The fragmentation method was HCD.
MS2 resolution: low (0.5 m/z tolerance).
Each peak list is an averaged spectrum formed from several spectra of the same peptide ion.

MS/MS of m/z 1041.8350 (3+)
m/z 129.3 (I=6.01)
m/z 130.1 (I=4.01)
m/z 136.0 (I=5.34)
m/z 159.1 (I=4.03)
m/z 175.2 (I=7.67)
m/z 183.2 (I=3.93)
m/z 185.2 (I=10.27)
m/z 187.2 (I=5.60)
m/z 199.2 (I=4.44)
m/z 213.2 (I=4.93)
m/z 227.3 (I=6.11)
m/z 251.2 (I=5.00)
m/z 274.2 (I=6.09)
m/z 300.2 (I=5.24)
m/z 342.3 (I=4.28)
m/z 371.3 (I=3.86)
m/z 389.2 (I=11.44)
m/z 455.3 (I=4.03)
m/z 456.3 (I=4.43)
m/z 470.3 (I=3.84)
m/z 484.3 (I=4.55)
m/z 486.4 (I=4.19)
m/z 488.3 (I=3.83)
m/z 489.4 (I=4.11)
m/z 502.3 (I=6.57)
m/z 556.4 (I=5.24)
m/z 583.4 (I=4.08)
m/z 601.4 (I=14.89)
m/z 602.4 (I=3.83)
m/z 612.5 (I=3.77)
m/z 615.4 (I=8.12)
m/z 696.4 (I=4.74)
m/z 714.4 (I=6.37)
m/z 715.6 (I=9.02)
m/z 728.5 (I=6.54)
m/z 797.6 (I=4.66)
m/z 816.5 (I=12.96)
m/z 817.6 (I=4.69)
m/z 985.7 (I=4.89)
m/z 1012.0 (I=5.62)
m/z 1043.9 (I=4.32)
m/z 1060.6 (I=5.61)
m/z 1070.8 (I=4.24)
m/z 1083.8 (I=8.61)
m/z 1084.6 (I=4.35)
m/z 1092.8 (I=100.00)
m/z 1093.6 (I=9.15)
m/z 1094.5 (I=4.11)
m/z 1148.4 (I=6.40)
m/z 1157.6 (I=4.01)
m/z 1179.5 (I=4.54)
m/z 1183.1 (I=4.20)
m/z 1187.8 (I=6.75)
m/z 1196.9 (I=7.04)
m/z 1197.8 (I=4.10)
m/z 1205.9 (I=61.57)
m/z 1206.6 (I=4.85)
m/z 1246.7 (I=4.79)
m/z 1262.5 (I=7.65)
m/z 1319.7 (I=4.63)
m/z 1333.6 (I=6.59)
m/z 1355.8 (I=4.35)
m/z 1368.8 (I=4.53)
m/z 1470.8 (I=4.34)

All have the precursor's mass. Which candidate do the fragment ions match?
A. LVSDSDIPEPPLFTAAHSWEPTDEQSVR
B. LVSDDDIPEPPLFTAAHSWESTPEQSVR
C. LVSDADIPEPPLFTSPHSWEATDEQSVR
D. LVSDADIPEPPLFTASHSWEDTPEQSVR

D = LVSDADIPEPPLFTASHSWEDTPEQSVR. Count the b and y ions that match: 12 for A, 8 for B, 13 for C and 19 for D.

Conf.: very strong
What each peak is:
m/z 159.1: immonium W
m/z 175.2: y1
m/z 185.2: a2
m/z 213.2: b2
m/z 300.2: b3
m/z 486.4: b5
m/z 489.4: y4
m/z 583.4: b6-H2O
m/z 601.4: b6
m/z 602.4: b6 isotope
m/z 714.4: b7
m/z 715.6: y6
m/z 816.5: y7
m/z 817.6: y7 isotope
m/z 1060.6: y9
m/z 1083.8: y19-H2O^2+
m/z 1092.8: y19^2+
m/z 1205.9: y21^2+
m/z 1246.7: y10
m/z 1319.7: y23^2+
m/z 1333.6: y11
m/z 1470.8: y12